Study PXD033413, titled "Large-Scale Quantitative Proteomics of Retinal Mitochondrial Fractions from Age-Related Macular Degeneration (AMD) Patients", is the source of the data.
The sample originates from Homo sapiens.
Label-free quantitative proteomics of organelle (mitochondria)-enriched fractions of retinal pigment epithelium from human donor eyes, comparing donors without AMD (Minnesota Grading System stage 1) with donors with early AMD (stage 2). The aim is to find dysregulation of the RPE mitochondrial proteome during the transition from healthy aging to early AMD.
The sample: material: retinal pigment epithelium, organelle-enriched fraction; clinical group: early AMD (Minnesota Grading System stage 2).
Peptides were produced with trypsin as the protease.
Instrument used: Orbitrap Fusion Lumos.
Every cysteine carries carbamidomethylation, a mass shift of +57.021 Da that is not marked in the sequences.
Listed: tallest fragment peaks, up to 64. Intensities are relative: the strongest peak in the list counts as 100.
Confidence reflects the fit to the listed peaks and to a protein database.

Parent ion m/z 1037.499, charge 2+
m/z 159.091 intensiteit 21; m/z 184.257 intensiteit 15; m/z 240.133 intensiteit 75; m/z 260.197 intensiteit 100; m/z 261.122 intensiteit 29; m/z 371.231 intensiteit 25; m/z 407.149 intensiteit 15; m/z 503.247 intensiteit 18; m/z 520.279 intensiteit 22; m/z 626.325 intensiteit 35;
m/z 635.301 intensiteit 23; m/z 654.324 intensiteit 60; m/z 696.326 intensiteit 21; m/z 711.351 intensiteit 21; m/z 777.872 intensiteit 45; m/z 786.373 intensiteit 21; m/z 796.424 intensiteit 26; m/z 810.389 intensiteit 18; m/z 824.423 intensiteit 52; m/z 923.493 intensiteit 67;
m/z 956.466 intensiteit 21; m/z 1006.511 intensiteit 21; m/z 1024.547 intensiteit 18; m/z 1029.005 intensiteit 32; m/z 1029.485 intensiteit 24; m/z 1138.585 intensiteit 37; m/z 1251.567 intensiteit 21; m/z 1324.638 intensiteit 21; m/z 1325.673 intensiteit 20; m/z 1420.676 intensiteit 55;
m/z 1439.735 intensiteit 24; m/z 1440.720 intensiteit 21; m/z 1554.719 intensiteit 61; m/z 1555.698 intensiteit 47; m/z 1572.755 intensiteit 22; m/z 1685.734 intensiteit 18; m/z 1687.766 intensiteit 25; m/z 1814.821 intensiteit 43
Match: YPIEHGIITNWDDMEKI
Confidence: near certain
Competing matches: n/a
PTMs: none
Calculated mass: 2072.9877 Da
Specificity: one end was not made by the enzyme
Fragment assignments:
immonium W 159.09
y2 260.20
b2 261.12
y3-H2O 371.23
b4 503.25
y4 520.28
y5 635.30
b11-NH3 2+ 654.32
b12-H2O 2+ 711.35
b13 2+ 777.87
y13 2+ 786.37
b8 923.49
b9 1024.55
b10 1138.59
b13 1554.72
b14 1685.73
b15 1814.82